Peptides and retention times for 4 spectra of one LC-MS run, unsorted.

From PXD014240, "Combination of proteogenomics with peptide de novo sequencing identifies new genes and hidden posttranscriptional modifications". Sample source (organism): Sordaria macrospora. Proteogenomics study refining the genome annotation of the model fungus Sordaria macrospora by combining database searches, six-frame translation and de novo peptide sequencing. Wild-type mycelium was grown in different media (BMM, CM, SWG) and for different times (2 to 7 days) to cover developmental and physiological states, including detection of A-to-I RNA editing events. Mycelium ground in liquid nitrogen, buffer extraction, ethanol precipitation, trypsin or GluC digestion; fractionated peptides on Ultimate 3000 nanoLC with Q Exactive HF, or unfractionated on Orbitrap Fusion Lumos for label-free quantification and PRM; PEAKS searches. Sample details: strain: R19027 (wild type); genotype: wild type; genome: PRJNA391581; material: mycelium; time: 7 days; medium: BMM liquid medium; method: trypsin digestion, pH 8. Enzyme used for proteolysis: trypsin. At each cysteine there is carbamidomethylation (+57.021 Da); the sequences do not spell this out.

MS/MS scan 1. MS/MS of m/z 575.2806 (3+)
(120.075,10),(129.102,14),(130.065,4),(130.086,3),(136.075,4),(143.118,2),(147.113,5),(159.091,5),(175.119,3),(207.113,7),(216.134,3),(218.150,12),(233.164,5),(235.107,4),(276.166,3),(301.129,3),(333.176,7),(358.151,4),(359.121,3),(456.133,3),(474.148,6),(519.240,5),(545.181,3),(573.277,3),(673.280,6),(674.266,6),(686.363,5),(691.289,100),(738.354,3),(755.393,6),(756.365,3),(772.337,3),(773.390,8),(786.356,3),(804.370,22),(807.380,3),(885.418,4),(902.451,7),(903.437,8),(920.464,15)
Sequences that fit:
#1 SKNWGLSFIN(deam)GGEDAK, probability 0.90
Assigned peaks: 129.102: y1-H2O; 130.086: y1-NH3; 147.113: y1; 159.091: immonium W; 207.113: internal-SF-CO; 216.134: b2; 218.150: y2; 235.107: internal-SF; 301.129: internal-NW; 333.176: y3; 358.151: internal-NWG; 359.121: internal-N(deam)GGE; 519.240: y5; 573.277: b5; 673.280: y7-H2O; 674.266: y7-NH3; 686.363: b6; 691.289: y7; 756.365: b7-NH3; 773.390: b7; 786.356: y8-H2O; 804.370: y8; 902.451: b8-H2O; 903.437: b8-NH3; 920.464: b8
RT: 51.5 min

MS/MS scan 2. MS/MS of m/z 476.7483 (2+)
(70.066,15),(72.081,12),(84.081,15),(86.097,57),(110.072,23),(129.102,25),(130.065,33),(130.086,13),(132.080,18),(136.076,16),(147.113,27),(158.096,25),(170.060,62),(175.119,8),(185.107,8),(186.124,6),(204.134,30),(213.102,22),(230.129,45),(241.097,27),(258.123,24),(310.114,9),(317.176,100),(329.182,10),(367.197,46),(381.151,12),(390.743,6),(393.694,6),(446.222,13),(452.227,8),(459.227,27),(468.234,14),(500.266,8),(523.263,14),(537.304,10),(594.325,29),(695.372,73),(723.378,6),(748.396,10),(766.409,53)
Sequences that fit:
#1 WATGGLYGK, probability 0.99
Assigned peaks: 84.081: immonium K-NH3; 86.097: immonium L/I; 129.102: y1-H2O; 130.086: y1-NH3; 136.076: immonium Y; 147.113: y1; 186.124: y2-H2O; 204.134: y2; 230.129: a2; 258.123: b2; 329.182: internal-TGGL; 367.197: y3; 468.234: parent-NH3++; 537.304: y5; 594.325: y6; 695.372: y7; 748.396: y8-H2O; 766.409: y8
RT: 30.0 min

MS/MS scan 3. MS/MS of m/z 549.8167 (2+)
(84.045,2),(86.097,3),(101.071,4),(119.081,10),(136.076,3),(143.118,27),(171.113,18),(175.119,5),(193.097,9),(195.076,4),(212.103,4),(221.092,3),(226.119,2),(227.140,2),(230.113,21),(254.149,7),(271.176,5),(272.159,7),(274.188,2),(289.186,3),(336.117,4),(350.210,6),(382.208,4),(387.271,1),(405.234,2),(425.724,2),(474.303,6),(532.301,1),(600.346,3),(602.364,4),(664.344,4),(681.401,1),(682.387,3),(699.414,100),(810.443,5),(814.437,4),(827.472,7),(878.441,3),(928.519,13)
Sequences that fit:
#1 GITQPQSLVR, probability 0.99
Assigned peaks: 84.045: immonium Q-NH3; 86.097: immonium L/I; 101.071: immonium Q; 143.118: a2; 171.113: b2; 175.119: y1; 212.103: internal-TQ-H2O; 226.119: internal-QP; 230.113: internal-TQ; 254.149: b3-H2O; 272.159: b3; 274.188: y2; 350.210: y6++; 382.208: b4-H2O; 387.271: y3; 405.234: y7-H2O++; 474.303: y4; 602.364: y5; 681.401: y6-H2O; 682.387: y6-NH3; 699.414: y6; 810.443: y7-NH3; 827.472: y7; 928.519: y8
RT: 30.8 min

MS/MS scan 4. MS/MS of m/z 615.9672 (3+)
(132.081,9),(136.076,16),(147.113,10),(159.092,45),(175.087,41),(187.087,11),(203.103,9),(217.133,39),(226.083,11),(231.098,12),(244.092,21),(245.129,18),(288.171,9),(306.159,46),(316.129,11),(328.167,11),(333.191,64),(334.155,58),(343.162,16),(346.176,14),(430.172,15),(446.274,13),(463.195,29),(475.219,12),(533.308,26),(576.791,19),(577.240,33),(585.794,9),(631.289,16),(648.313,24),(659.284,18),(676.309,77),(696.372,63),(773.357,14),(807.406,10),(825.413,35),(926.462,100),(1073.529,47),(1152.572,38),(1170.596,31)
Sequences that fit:
#1 FWENVPFTEYSIWK, probability 0.99
Assigned peaks: 136.076: immonium Y; 147.113: y1; 159.092: immonium W; 203.103: internal-TE-CO; 217.133: internal-PF-CO; 226.083: internal-EN-H2O; 231.098: internal-TE; 244.092: internal-EN; 245.129: internal-PF; 306.159: a2; 316.129: internal-WE; 328.167: internal-PFT-H2O; 333.191: y2; 334.155: b2; 343.162: internal-ENV; 346.176: internal-PFT; 430.172: internal-WEN; 446.274: y3; 463.195: b3; 475.219: internal-PFTE; 533.308: y4; 576.791: y9-H2O++; 577.240: b4; 585.794: y9++; 648.313: a5; 659.284: b5-NH3; 676.309: b5; 696.372: y5; 773.357: b6; 807.406: y6-H2O; 825.413: y6; 926.462: y7; 1073.529: y8; 1152.572: y9-H2O
RT: 90.5 min